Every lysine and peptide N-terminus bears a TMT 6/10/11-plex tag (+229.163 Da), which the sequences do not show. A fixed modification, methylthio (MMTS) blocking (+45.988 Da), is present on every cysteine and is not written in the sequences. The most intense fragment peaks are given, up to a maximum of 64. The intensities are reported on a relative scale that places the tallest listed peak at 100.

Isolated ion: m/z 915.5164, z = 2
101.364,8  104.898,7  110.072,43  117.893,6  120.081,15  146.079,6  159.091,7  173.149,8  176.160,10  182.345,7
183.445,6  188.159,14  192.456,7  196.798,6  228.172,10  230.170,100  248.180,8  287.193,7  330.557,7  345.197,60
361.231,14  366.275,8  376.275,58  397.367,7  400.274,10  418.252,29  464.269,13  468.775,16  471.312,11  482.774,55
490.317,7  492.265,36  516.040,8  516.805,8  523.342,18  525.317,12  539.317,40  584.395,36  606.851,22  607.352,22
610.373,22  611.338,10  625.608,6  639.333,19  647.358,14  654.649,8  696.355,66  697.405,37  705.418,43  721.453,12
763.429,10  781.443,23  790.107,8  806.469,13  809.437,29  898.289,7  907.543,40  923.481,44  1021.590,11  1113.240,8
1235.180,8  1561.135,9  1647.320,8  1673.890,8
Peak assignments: y1+ 376.275; y2+ 523.342; y3+ 610.373; y4+ 697.405; y6+ 907.543; y7+ 1021.590; b1+ 345.197; b2+ 492.265; b3+ 639.333; b4+ 696.355; b5+ 809.437; b6+ 923.481; a2+ 464.269; a3+ 611.338; a5+ 781.443; imm. F 120.081; whole tag 230.170
Interpretation: DFFGINPISSFK
Assignment confidence: confident, 99%
Not ruled out: none
PTMs: only the fixed ones
Chemical formula: C82[13C]8H134N16[15N]2O22
Explained intensity: 48%
Cleavages seen: 10 of 11
Protein: Sarcalumenin (SRL, P13666)
Residues: 402-413
Precursor neutral mass: 1829.018 Da

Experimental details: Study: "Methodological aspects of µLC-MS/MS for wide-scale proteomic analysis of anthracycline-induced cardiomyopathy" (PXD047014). The origin of the sample is Oryctolagus cuniculus. The study tests whether microflow LC-MS/MS can replace nanoflow LC-MS/MS for deep TMT-based proteomics, applied to rabbit left ventricular myocardium from severe daunorubicin-induced cardiomyopathy. Three daunorubicin-treated and three saline control rabbits were TMT-labelled, pooled, and analysed after 1D or 2D (high-pH fractionation) separation. Sample conditions: strain: New Zealand White; material: left ventricular myocardium; tmt channels: daunorubicin-treated and saline control, 3 animals each. Proteins were cut into peptides with trypsin. MS2 spectra: HCD, acquired on Q Exactive.